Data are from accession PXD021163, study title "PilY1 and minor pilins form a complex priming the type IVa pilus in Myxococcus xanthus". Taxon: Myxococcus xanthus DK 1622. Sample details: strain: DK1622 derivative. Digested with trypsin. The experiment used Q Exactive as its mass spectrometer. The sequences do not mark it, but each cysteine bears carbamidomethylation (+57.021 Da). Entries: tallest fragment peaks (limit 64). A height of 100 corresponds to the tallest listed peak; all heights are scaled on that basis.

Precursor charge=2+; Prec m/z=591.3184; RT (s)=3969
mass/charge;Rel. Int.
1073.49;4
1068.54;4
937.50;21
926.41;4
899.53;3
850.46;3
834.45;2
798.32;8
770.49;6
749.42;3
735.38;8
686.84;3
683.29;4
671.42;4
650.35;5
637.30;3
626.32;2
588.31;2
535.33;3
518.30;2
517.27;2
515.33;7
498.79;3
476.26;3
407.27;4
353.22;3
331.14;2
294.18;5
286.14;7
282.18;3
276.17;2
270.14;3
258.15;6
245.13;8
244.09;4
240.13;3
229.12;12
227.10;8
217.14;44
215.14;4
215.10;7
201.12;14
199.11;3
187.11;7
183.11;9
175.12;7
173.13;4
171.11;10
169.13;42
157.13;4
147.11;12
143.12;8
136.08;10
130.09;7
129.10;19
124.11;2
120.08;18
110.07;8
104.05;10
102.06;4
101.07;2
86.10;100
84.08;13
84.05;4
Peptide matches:
* IMSTVDQLFK (0.99)
Precursor mass error: +5.1 ppm | Explained intensity: 60% | Bonds covered: 9 of 9 | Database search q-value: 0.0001 | Taxon: Myxococcus xanthus | Order not fixed by the main ion series: none
Marked peaks: 84.05 (imm(Q-NH3)); 84.08 (imm(K-NH3)); 86.10 (imm(L/I)); 101.07 (imm(Q)); 104.05 (imm(M)); 120.08 (imm(F)); 129.10 (y1-H2O); 130.09 (y1-NH3); 147.11 (y1); 173.13 (internal-TV-CO); 183.11 (internal-TV-H2O); 187.11 (internal-VD-CO); 201.12 (internal-TV); 215.10 (internal-VD); 217.14 (a2); 244.09 (internal-DQ); 245.13 (b2); 276.17 (y2-H2O); 294.18 (y2); 407.27 (y3); 518.30 (y4-NH3); 535.33 (y4); 650.35 (y5); 749.42 (y6); 850.46 (y7); 937.50 (y8); 1068.54 (y9)